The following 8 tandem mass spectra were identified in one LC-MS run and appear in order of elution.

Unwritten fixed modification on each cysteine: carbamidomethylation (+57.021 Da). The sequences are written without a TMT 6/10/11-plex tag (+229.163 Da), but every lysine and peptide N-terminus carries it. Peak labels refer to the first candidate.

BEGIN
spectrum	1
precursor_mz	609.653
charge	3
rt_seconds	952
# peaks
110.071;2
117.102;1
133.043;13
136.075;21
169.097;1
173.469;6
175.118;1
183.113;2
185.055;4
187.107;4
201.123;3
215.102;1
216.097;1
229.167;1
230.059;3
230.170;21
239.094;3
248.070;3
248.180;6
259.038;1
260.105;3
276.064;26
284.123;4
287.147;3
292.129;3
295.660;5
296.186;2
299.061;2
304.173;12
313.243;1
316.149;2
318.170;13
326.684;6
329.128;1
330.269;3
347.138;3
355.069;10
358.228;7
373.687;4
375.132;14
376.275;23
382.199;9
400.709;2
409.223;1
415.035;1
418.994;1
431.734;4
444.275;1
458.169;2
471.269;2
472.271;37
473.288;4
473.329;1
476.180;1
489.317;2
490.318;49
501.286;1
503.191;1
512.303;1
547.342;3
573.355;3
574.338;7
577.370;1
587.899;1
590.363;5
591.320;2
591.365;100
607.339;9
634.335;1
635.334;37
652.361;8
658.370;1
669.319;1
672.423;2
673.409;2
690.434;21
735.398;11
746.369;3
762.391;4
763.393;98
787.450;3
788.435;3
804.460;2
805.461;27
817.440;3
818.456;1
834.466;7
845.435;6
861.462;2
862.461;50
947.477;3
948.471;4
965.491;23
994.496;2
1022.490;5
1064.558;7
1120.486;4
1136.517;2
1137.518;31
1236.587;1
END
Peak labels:
376.275	y1 +K
490.318	y2 +N
591.365	y3 +T
296.186	y3++
690.434	y4 +V
805.461	y5 +D
965.491	y6 +C
1064.558	y7 +V
358.228	b1 +Q
472.271	b2 +N
635.334	b3 +Y
763.393	b4 +Q
862.461	b5 +V
1022.490	b6 +C
1137.518	b7 +D
1236.587	b8 +V
473.288	y2-NH3
573.355	y3-H2O
574.338	y3-NH3
672.423	y4-H2O
673.409	y4-NH3
787.450	y5-H2O
788.435	y5-NH3
947.477	y6-H2O
948.471	y6-NH3
746.369	b4-NH3
845.435	b5-NH3
1120.486	b7-NH3
444.275	a2
607.339	a3
735.398	a4
834.466	a5
994.496	a6
183.113	int(VT-H2O)
187.107	int(DV-CO)
201.123	int(VT)
215.102	int(DV)
216.097	int(TN)
248.070	int(CD-CO)
260.105	int(VC)
276.064	int(CD)
292.129	int(YQ)
316.149	int(DVT)
375.132	int(VCD)
476.180	int(CDVT)
503.191	int(QVCD)
133.043	immonium C(cam)
136.075	immonium Y
230.170	intact tag
Interpretation: QNYQVCDVTNK
Confidence: very high
Chemical formula: C72[13C]8H129N19[15N]2O25S
Monoisotopic mass: 1825.9398 Da

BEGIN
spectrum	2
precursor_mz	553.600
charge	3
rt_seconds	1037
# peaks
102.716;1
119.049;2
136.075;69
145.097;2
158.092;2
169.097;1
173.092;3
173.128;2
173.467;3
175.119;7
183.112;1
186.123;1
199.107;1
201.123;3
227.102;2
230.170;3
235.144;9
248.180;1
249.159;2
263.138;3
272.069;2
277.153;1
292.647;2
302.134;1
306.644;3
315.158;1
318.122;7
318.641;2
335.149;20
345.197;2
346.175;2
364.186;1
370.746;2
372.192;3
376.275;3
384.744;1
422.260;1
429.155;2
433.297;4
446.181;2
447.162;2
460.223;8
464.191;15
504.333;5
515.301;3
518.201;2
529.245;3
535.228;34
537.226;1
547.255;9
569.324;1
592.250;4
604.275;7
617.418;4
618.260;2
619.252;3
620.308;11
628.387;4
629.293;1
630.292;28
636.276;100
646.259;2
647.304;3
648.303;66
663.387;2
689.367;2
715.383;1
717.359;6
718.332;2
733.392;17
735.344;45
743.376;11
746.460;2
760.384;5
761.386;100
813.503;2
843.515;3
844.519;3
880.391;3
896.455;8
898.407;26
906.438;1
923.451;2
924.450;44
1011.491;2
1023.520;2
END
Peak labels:
175.119	y1 +R
335.149	y2 +C
464.191	y3 +E
535.228	y4 +A
636.276	y5 +T
318.641	y5++
735.344	y6 +V
898.407	y7 +Y
1011.491	y8 +L
345.197	b1 +D
460.223	b2 +D
547.255	b3 +S
648.303	b4 +T
761.386	b5 +L
924.450	b6 +Y
1023.520	b7 +V
158.092	y1-NH3
318.122	y2-NH3
446.181	y3-H2O
447.162	y3-NH3
518.201	y4-NH3
618.260	y5-H2O
619.252	y5-NH3
880.391	y7-H2O
529.245	b3-H2O
630.292	b4-H2O
743.376	b5-H2O
906.438	b6-H2O
620.308	a4
733.392	a5
896.455	a6
145.097	int(TA-CO)
173.092	int(TA)
173.128	int(VT-CO)
183.112	int(VT-H2O)
201.123	int(VT)
235.144	int(YV-CO)
249.159	int(LY-CO)
263.138	int(YV)
277.153	int(LY)
302.134	int(TAE)
346.175	int(YVT-H2O)
364.186	int(YVT)
136.075	immonium Y
230.170	intact tag
Interpretation: DDSTLYVTAECR
Confidence: very high
Chemical formula: C66[13C]4H112N17[15N]O26S
Monoisotopic mass: 1657.7820 Da

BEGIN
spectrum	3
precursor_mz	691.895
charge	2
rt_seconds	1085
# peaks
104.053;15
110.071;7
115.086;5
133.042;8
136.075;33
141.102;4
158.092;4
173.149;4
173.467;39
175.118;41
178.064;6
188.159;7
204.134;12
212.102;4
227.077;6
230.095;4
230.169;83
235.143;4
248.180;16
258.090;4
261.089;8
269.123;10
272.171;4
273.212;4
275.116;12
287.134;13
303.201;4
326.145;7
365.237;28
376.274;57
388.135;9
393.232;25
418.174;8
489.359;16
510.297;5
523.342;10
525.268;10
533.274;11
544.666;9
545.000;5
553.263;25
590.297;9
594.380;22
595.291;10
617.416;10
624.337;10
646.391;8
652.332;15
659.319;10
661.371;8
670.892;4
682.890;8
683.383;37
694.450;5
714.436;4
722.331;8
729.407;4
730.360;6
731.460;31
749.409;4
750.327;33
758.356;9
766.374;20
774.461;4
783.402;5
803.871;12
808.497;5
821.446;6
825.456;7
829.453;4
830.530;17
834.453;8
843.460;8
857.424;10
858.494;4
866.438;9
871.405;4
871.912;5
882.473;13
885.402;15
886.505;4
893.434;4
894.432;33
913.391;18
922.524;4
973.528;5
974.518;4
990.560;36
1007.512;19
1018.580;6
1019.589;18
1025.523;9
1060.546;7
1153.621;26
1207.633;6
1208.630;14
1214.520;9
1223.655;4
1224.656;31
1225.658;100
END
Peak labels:
376.274	y1 +K
489.359	y2 +L
617.416	y3 +Q
731.460	y4 +N
830.530	y5 +V
990.560	y6 +C
393.232	b1 +Y
553.263	b2 +C
652.332	b3 +V
766.374	b4 +N
894.432	b5 +Q
1007.512	b6 +L
714.436	y4-NH3
973.528	y6-NH3
365.237	a1
525.268	a2
624.337	a3
866.438	a5
682.890	precursor-H2O++
683.383	precursor-NH3++
133.042	immonium C(cam)
136.075	immonium Y
230.169	intact tag
Interpretation: YCVNQLK
Confidence: very high
Chemical formula: C56[13C]8H105N13[15N]2O16S
Monoisotopic mass: 1381.7794 Da

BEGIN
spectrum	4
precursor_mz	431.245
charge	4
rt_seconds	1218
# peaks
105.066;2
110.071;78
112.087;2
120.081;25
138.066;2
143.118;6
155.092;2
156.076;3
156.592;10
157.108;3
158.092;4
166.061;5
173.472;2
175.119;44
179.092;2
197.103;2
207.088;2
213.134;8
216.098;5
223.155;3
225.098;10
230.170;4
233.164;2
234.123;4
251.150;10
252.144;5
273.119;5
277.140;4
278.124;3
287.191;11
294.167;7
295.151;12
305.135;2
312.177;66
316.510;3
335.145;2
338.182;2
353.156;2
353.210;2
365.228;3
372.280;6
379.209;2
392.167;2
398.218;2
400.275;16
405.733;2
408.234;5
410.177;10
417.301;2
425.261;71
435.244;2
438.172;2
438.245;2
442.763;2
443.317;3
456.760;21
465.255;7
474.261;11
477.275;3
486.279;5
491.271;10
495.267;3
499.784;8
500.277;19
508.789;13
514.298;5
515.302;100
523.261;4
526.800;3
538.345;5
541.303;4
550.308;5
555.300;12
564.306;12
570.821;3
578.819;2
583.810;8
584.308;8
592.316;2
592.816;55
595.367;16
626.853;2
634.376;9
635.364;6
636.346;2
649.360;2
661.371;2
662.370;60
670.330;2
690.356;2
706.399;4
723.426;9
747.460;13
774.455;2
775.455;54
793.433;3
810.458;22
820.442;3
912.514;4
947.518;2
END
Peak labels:
175.119	y1 +R
312.177	y2 +H
156.592	y2++
425.261	y3 +I
213.134	y3++
538.345	y4 +I
595.367	y5 +G
723.426	y6 +Q
810.458	y7 +S
405.733	y7++
947.518	y8 +H
474.261	y8++
316.510	y8+++
287.191	b1 +G
400.275	b2 +L
515.302	b3 +D
662.370	b4 +F
775.455	b5 +I
912.514	b6 +H
456.760	b6++
500.277	b7++ +S
564.306	b8++ +Q
592.816	b9++ +G
649.360	b10++ +I
157.108	y1-H2O
158.092	y1-NH3
294.167	y2-H2O
295.151	y2-NH3
408.234	y3-NH3
706.399	y6-NH3
793.433	y7-NH3
465.255	y8-H2O++
491.271	b7-H2O++
555.300	b8-H2O++
583.810	b9-H2O++
584.308	b9-NH3++
372.280	a2
634.376	a4
747.460	a5
197.103	int(HS-CO)
207.088	int(HS-H2O)
216.098	int(SQ)
223.155	int(IH-CO)
225.098	int(HS)
251.150	int(IH)
273.119	int(SQG)
335.145	int(HSQ-H2O)
338.182	int(IHS)
353.156	int(HSQ)
398.218	int(FIH)
410.177	int(HSQG)
110.071	immonium H
112.087	immonium R-NH3
120.081	immonium F
230.170	intact tag
Interpretation: GLDFIHSQGIIHR
Confidence: very high
Chemical formula: C75[13C]4H125N22[15N]O20
Monoisotopic mass: 1720.9576 Da

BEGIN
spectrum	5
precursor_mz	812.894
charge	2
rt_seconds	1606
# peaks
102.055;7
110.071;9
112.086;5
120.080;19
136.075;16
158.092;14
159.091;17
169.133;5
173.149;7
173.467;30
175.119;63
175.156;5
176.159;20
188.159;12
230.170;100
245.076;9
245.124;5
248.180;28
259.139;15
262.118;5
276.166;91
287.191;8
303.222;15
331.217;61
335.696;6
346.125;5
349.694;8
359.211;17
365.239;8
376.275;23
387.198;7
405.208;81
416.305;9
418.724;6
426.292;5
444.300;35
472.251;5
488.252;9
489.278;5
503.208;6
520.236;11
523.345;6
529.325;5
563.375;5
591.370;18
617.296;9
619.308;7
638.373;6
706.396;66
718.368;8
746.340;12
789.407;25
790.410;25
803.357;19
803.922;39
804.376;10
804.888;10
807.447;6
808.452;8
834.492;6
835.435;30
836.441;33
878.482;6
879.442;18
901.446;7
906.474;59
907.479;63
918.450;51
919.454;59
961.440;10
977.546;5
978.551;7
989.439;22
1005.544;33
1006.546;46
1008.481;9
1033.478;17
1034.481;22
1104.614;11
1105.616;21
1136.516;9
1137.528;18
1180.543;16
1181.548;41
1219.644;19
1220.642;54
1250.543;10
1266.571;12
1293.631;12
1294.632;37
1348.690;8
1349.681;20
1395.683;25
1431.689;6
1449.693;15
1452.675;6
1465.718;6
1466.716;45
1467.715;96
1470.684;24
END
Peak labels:
175.119	y1 +R
489.278	y4 +NLS
879.442	y7 +GWF
1008.481	y8 +E
1137.528	y9 +E
1266.571	y10 +E
359.211	b1 +E
488.252	b2 +E
617.296	b3 +E
746.340	b4 +E
803.357	b5 +G
989.439	b6 +W
1136.516	b7 +F
1250.543	b8 +N
158.092	y1-NH3
245.124	y2-NH3
472.251	y4-NH3
619.308	y5-NH3
331.217	a1
961.440	a6
804.376	precursor-NH3++
102.055	immonium E
112.086	immonium R-NH3
120.080	immonium F
159.091	immonium W
230.170	intact tag
Interpretation: EEEEGWFNLSR
Confidence: very high
Chemical formula: C69[13C]4H106N17[15N]O24
Monoisotopic mass: 1623.7732 Da
Looks chimeric with: TLFDEAVVDETR, 2+, precursor 812.42. Ions: y2 276.166, y3 405.208, b2 444.300, y4 520.236, b3 591.370, b4 706.396, y6 718.368, y7 789.407, b5 835.435, b6 906.474, y8 918.450, b7 1005.544, y9 1033.478, b8 1104.614, y10 1180.543, b9 1219.644, y11 1293.631

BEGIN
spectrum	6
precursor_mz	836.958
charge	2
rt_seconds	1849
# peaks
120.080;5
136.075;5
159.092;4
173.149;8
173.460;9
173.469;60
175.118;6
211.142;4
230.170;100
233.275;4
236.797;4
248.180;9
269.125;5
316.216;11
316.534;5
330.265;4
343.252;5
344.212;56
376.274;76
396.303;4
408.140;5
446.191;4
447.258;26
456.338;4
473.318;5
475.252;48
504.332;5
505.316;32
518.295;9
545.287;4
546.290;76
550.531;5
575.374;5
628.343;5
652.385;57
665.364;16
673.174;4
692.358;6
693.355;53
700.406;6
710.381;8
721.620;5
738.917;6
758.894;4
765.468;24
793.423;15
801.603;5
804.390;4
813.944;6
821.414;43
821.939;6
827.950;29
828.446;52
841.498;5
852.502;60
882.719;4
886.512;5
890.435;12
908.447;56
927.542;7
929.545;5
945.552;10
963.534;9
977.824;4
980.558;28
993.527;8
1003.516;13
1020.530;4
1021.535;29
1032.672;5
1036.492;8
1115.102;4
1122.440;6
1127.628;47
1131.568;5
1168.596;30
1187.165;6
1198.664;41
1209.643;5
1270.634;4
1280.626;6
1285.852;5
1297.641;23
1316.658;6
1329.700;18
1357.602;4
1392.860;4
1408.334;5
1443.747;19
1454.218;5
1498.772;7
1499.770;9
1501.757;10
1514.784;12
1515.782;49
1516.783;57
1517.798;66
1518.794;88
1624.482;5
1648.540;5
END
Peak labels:
376.274	y1 +K
505.316	y2 +E
652.385	y3 +F
765.468	y4 +I
852.502	y5 +S
980.558	y6 +Q
1127.628	y7 +F
1198.664	y8 +A
1329.700	y9 +M
344.212	b1 +N
475.252	b2 +M
546.290	b3 +A
693.355	b4 +F
821.414	b5 +Q
908.447	b6 +S
1021.535	b7 +I
1168.596	b8 +F
1297.641	b9 +E
963.534	y6-NH3
804.390	b5-NH3
890.435	b6-H2O
1003.516	b7-H2O
316.216	a1
447.258	a2
518.295	a3
665.364	a4
793.423	a5
827.950	precursor-H2O++
828.446	precursor-NH3++
120.080	immonium F
230.170	intact tag
Interpretation: NMAFQSIFEK
Confidence: very high
Chemical formula: C71[13C]8H123N15[15N]2O20S
Monoisotopic mass: 1671.9060 Da

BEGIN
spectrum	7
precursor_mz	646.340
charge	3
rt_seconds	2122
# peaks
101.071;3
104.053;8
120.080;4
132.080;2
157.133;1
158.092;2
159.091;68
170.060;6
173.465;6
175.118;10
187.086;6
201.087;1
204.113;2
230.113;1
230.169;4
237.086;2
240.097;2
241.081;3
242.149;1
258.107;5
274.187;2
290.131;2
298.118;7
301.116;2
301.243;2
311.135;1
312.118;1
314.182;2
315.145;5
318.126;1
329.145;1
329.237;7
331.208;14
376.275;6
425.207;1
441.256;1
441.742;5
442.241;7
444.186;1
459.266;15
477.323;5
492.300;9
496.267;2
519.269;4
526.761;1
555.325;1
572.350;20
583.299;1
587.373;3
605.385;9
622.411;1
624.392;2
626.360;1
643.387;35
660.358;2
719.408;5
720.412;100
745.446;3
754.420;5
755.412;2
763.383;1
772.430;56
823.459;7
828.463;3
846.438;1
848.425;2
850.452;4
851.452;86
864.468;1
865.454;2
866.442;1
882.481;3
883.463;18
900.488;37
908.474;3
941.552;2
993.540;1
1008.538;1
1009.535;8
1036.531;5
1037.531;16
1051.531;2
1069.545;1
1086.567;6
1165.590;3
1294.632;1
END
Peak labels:
175.118	y1 +R
274.187	y2 +V
331.208	y3 +G
459.266	y4 +Q
572.350	y5 +L
643.387	y6 +A
772.430	y7 +E
900.488	y8 +Q
1086.567	y9 +W
329.237	b1 +V
492.300	b2 +Y
605.385	b3 +L
720.412	b4 +D
851.452	b5 +M
1037.531	b6 +W
1165.590	b7 +Q
1294.632	b8 +E
158.092	y1-NH3
314.182	y3-NH3
441.256	y4-H2O
442.241	y4-NH3
555.325	y5-NH3
626.360	y6-NH3
754.420	y7-H2O
882.481	y8-H2O
883.463	y8-NH3
441.742	y8-H2O++
1069.545	y9-NH3
587.373	b3-H2O
301.243	a1
823.459	a5
1009.535	a6
201.087	int(EA)
230.113	int(QE-CO)
240.097	int(QE-H2O)
242.149	int(LQ)
258.107	int(QE)
290.131	int(MW-CO)
311.135	int(QEA-H2O)
315.145	int(WQ)
318.126	int(MW)
329.145	int(QEA)
444.186	int(WQE)
101.071	immonium Q
104.053	immonium M
159.091	immonium W
230.169	intact tag
Interpretation: VYLDMWQEALQGVR
Confidence: very high
Chemical formula: C85[13C]4H138N21[15N]O24S
Monoisotopic mass: 1936.0080 Da

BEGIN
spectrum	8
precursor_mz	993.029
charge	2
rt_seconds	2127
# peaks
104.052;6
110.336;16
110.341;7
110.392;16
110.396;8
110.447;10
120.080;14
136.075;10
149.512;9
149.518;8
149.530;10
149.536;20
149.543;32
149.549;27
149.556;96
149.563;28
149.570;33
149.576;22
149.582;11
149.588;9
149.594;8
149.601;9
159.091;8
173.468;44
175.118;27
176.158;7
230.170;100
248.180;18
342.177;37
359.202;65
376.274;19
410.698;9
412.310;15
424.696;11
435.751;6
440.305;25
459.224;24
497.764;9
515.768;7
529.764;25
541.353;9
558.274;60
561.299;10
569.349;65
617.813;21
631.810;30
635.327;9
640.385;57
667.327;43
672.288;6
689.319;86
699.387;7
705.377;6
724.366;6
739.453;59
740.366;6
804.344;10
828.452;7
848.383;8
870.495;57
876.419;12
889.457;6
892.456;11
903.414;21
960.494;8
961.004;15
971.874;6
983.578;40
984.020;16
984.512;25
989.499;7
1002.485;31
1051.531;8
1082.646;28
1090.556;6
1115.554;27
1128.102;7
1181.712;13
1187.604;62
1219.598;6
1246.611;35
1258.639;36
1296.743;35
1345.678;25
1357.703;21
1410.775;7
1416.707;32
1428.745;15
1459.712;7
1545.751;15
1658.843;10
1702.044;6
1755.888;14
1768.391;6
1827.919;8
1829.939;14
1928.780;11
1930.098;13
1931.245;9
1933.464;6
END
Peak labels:
175.118	y1 +R
359.202	y3 +PS
689.319	y6 +NSE
804.344	y7 +D
903.414	y8 +V
1002.485	y9 +V
1246.611	y11 +MI
1345.678	y12 +V
1416.707	y13 +A
1545.751	y14 +E
1658.843	y15 +L
440.305	b2 +PL
569.349	b3 +E
640.385	b4 +A
739.453	b5 +V
870.495	b6 +M
983.578	b7 +I
1082.646	b8 +V
1181.712	b9 +V
1296.743	b10 +D
1410.775	b11 +N
342.177	y3-NH3
672.288	y6-NH3
412.310	a2
541.353	a3
984.020	precursor-H2O++
984.512	precursor-NH3++
104.052	immonium M
230.170	intact tag
Interpretation: PLEAVMIVVDNSEPSR
Confidence: very high
Chemical formula: C83[13C]4H146N21[15N]O28S
Monoisotopic mass: 1984.0502 Da

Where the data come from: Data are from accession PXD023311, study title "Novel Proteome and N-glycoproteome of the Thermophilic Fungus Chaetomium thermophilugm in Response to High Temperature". Sample from Thermochaetoides thermophila. enzyme=trypsin. Fragment spectra were generated by HCD and measured on Q Exactive Plus.